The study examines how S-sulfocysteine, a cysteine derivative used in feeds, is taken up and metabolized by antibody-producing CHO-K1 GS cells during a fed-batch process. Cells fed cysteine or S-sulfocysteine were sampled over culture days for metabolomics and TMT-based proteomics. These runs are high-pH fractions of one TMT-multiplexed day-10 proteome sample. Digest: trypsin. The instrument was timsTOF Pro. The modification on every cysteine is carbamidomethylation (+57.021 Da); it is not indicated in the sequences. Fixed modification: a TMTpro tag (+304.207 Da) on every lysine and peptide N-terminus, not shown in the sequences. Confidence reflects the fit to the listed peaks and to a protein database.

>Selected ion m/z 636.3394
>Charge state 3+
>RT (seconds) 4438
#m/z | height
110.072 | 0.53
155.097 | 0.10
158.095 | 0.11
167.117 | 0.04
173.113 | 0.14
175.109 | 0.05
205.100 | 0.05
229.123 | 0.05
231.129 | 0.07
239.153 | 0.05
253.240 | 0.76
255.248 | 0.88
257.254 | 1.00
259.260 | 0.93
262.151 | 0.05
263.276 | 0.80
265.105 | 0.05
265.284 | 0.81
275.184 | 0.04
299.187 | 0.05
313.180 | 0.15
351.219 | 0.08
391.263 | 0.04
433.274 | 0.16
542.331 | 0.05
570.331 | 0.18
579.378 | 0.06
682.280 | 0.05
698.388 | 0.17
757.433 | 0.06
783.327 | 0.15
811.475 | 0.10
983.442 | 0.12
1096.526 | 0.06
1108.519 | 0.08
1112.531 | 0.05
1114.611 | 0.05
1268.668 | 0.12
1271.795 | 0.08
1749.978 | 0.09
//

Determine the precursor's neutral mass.
Mass (neutral) 1905.996 Da, computed as (m/z − 1.00728) × 3.

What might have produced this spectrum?
QHQLITVTMSSDSR
Probability correct: 99%

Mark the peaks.
110.072 -> immonium H | 262.151 -> y2 | 433.274 -> b1 | 542.331 -> a2 | 570.331 -> b2 | 682.280 -> y6 | 698.388 -> b3 | 783.327 -> y7 | 811.475 -> b4 | 983.442 -> y9 | 1096.526 -> y10

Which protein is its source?
Dihydrolipoamide acetyltransferase component of pyruvate dehydrogenase complex (Pdhx, A0A9J7GBZ7), residues 466 to 479 (other genes whose proteins hold it: 2).

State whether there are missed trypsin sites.
Missed sites: 0.

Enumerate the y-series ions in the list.
y2, y6, y7, y9 and y10.

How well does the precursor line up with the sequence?
The error is +3.2 ppm relative to the theoretical m/z of 636.3374.